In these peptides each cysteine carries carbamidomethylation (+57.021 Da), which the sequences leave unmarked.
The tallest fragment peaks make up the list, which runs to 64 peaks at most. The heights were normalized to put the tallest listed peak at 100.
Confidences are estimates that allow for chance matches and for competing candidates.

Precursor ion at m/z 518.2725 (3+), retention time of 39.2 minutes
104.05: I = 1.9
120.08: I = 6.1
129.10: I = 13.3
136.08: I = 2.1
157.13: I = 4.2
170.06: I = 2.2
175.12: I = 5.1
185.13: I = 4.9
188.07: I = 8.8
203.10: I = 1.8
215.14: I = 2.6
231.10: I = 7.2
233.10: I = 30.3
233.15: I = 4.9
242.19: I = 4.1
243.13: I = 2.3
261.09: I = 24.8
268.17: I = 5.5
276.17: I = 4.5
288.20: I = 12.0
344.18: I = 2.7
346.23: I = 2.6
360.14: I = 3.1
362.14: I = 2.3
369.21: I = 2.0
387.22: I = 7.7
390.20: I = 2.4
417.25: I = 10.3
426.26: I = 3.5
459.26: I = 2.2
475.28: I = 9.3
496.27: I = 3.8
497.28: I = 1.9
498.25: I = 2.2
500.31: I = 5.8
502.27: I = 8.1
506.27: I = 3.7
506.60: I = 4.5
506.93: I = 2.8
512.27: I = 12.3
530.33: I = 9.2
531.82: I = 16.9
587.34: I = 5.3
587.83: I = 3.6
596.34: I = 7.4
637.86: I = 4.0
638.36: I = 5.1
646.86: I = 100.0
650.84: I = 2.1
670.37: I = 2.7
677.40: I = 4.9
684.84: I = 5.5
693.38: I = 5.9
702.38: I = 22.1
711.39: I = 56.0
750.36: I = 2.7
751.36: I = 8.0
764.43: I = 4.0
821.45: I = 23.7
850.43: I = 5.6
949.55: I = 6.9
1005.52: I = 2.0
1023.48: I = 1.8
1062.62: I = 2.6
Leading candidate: METELKGSFIELR
Match probability: 0.99
Alternatives: none in contention
Modifications: none
Elemental formula: C68H113N17O22S
Calculated mass: 1551.7967 Da
Mass error: -0.6 ppm
Explained intensity: 75%
Residues the ladder does not order: none
Fragment annotation: {"175.12": "y1", "288.20": "y2", "417.25": "y3", "530.33": "y4", "677.40": "y5", "764.43": "y6", "821.45": "y7", "949.55": "y8", "475.28": "y8(2+)", "1062.62": "y9", "531.82": "y9(2+)", "596.34": "y10(2+)", "646.86": "y11(2+)", "711.39": "y12(2+)", "261.09": "b2", "362.14": "b3", "1023.48": "b9", "587.34": "y10-H2O(2+)", "637.86": "y11-H2O(2+)", "702.38": "y12-H2O(2+)", "233.10": "a2", "512.27": "precursor-H2O(3+)", "203.10": "internal ET-CO", "215.14": "internal EL-CO", "231.10": "internal ET", "242.19": "internal LK", "243.13": "internal EL", "344.18": "internal TEL", "360.14": "internal ETE", "390.20": "internal FIE", "104.05": "immonium M", "120.08": "immonium F", "638.36": "y11-H2O(2+) isotope"}

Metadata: Sample details: run type: standard. Ion dissociation was performed by HCD. These are synthetic peptides, not a digest.